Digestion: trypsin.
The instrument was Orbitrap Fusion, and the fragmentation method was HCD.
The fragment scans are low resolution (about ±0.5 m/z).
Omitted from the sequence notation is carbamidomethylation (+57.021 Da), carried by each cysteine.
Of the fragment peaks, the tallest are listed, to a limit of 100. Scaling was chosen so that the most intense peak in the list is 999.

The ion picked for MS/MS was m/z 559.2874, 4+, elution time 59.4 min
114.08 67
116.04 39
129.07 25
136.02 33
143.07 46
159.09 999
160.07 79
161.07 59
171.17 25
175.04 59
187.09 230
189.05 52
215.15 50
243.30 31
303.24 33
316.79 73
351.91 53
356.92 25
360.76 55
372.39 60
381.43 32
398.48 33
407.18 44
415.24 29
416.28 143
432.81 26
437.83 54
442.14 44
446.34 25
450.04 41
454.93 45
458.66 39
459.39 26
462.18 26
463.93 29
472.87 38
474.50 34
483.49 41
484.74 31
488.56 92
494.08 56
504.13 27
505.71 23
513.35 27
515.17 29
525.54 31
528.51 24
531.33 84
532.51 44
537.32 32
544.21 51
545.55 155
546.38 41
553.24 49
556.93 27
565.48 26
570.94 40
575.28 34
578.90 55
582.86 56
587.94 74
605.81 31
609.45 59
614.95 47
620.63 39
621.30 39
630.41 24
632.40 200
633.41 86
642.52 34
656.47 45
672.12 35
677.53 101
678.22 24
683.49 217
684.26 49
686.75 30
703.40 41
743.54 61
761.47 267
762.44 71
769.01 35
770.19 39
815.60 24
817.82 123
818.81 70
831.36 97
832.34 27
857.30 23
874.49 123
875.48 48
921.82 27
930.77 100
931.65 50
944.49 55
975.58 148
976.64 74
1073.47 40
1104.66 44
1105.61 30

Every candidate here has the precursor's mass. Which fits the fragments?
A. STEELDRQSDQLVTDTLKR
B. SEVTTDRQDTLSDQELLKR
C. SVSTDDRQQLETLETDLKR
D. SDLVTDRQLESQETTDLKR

C, peptide SVSTDDRQQLETLETDLKR. Looking at matched b and y ions, we get 11 for A, 5 for B, 23 for C and 13 for D.

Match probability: 99%
Assignments: 159.09 (a_2); 761.47 (y_6); 187.09 (b_2); 683.49 (y_17^3); 632.40 (y_5); 975.58 (y_8); 416.28 (y_3); 874.49 (y_7); 677.53 (y_17-H2O^3); 930.77 (y_15^2); 488.56 (y_8^2); 633.41 (y_5 M+1); 531.33 (y_4); 976.64 (y_8 M+1); 762.44 (y_6 M+1); 875.48 (y_7 M+1); 1104.66 (y_9); 303.24 (y_2); 1105.61 (y_9 M+1); 513.35 (y_4-H2O)